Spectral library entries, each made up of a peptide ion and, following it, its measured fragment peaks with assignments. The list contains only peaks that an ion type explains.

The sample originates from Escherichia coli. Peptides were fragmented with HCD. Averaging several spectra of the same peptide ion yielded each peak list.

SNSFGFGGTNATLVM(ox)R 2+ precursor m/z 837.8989
112.09=651 = immonium R-NH3
120.08=6703 = immonium F
158.09=729 = y1-NH3+
174.09=958 = a2+
175.12=5229 = y1+
184.07=676 = b2-H2O+
185.06=1147 = b2-NH3+
202.08=8295 = b2+
258.16=955 = y2-CH4SO+
261.12=838 = a3+
271.10=5219 = b3-H2O+
272.09=936 = b3-NH3+
274.12=701 = internal-SFG-H2O
289.11=4260 = b3+
292.13=1738 = internal-SFG
322.15=1178 = y2+
331.14=754 = internal-NSF-H2O
349.15=493 = internal-NSF
357.22=1101 = y3-CH4SO+
421.22=1006 = y3+
470.31=992 = y4-CH4SO+
475.20=688 = b5-H2O+
493.21=1088 = b5+
534.31=781 = y4+
571.36=1553 = y5-CH4SO+
635.36=1138 = y5+
642.39=1471 = y6-CH4SO+
706.39=770 = y6+
756.44=1739 = y7-CH4SO+
820.44=889 = y7+
857.49=1346 = y8-CH4SO+
914.51=3010 = y9-CH4SO+
921.49=535 = y8+
971.53=9999 = y10-CH4SO+
978.51=814 = y9+
1035.53=2381 = y10+
1118.60=3239 = y11-CH4SO+
1175.62=7470 = y12-CH4SO+
1182.60=660 = y11+
1239.62=1218 = y12+
1322.69=1412 = y13-CH4SO+
1409.73=686 = y14-CH4SO+
How sure: very high, 99%

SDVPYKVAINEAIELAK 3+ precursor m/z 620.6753
129.10=9999 = y1-H2O+
130.09=1623 = y1-NH3+
136.08=5431 = immonium Y
147.11=3342 = y1+
175.07=3211 = a2+
200.14=2018 = y2-H2O+
203.07=9934 = b2+
218.15=3125 = y2+
274.14=1088 = a3+
302.14=2777 = b3+
315.13=1181 = internal-NEA
331.24=2806 = y3+
389.22=4741 = internal-PYK
460.28=3964 = y4+
478.27=1732 = b9-H2O++
520.30=2263 = y14+++
559.33=3485 = internal-PYKVA
573.37=3815 = y5+
644.40=5464 = y6+
649.89=3526 = y12++
672.42=2741 = internal-PYKVAI
731.43=1635 = y13++
773.45=3271 = y7+
779.95=5318 = y14++
789.42=1592 = b7+
860.46=2454 = b8+
887.49=6434 = y8+
1000.57=3268 = y9+
1071.61=7452 = y10+
1170.68=5238 = y11+
1298.78=1577 = y12+
How sure: very high, 99%

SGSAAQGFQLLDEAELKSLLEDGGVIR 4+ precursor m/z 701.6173
214.08=1865 = b3-H2O+
285.12=2219 = b4-H2O+
288.20=3252 = y2+
356.16=1686 = b5-H2O+
374.17=2328 = b5+
444.30=2137 = y4+
501.32=8362 = y5+
593.85=2817 = y11++
616.35=7345 = y6+
745.38=7018 = y7+
814.95=3302 = y15++
858.47=5424 = y8+
872.47=8885 = y16++
929.01=3429 = y17++
929.50=4208 = y17++ iso1
947.46=4115 = b10+
948.48=3193 = b10+ iso1
971.55=2954 = y9+
1058.59=9999 = y10+
1186.68=2938 = y11+
How sure: very high, 99%

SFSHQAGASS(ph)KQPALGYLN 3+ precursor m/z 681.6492
169.10=2450 = internal-PA
193.10=2138 = internal-GY-CO
207.11=1087 = a2+
221.09=1895 = internal-GY
229.12=2702 = y2-NH3+
246.14=8324 = y2+
249.16=1424 = internal-YL-CO
277.15=1169 = internal-YL
282.18=2054 = internal-PAL
339.20=1195 = internal-PALG
431.20=882 = a4+
459.20=1887 = b4+
466.23=870 = y4+
500.23=1043 = internal-FSHQ
502.27=2183 = internal-PALGY
579.31=802 = y5+
587.26=4451 = b5+
599.78=1115 = b12-H3PO4++
648.77=2969 = b12++
649.26=1129 = b12++ iso1
658.29=4702 = b6+
659.28=1250 = b6+ iso1
683.83=1412 = b14-H3PO4++
697.30=666 = b13++
715.31=1808 = b7+
732.82=2465 = b14++
740.37=2188 = b15-H3PO4++
747.41=1509 = y7+
768.34=1208 = b8-H2O+
768.88=5302 = b16-H3PO4++
786.35=9999 = b8+
789.35=1700 = b15++
808.86=793 = b16-H2O++
817.87=6666 = b16++
850.41=6473 = b17-H3PO4++
855.37=1345 = b9-H2O+
873.38=1563 = b9+
890.40=981 = b17-H2O++
890.89=1001 = b17-NH3++
899.40=4826 = b17++
906.95=2475 = b18-H3PO4++
942.41=1559 = b10-H3PO4+
955.94=749 = b18++
1070.51=616 = b11-H3PO4+
1168.48=881 = b11+
1198.55=1171 = b12-H3PO4+
1278.52=826 = b12-H2O+
1296.53=697 = b12+
How sure: high, 90%
Competing matches: SFSHQAGAS(ph)SKQPALGYLN, very low, 5%